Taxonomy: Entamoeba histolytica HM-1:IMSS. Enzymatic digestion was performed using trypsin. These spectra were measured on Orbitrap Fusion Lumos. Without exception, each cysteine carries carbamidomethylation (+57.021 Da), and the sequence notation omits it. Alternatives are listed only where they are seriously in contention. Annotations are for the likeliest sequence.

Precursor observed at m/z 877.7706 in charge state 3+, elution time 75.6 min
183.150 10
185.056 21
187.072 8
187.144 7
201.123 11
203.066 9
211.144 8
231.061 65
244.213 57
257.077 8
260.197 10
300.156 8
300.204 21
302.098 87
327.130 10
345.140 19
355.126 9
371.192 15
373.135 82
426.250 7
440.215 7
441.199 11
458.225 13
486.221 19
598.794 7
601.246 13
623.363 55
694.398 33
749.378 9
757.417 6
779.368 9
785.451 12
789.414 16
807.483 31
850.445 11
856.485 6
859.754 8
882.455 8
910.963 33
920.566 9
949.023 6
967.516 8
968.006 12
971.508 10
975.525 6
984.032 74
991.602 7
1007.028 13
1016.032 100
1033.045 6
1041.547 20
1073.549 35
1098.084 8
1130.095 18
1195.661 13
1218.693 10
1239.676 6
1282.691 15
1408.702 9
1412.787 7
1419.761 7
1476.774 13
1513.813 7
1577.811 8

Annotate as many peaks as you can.
183.150 int. PL-CO, 187.072 int. DA, 203.066 a2, 211.144 int. PL, 231.061 b2, 300.156 int. ALD, 302.098 b3, 345.140 a4, 355.126 b4-H2O, 371.192 int. DAAL, 373.135 b4, 458.225 a5, 486.221 b5, 601.246 b6, 623.363 y5, 694.398 y6, 757.417 y15-CH4SO++, 789.414 y15++, 807.483 y7, 882.455 y16++, 910.963 y17++, 920.566 y8, 967.516 y18++, 984.032 y19-CH4SO++, 991.602 y9, 1007.028 y19-H2O++, 1016.032 y19++, 1041.547 y20-CH4SO++, 1073.549 y20++, 1098.084 y21-CH4SO++, 1130.095 y21++, 1195.661 y11, 1218.693 y12-CH4SO, 1282.691 y12, 1419.761 y13, 1476.774 y14, 1577.811 y15

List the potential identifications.
N(+0.98)DAALDPLGWTGHSGM(+15.99)AILAPHLTR
Match confidence: high

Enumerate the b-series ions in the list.
b2, b3, b4, b5 and b6.

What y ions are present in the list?
y5, y6, y7, y8, y9, y11, y12, y13, y14, y15, y16, y17, y18, y19, y20 and y21.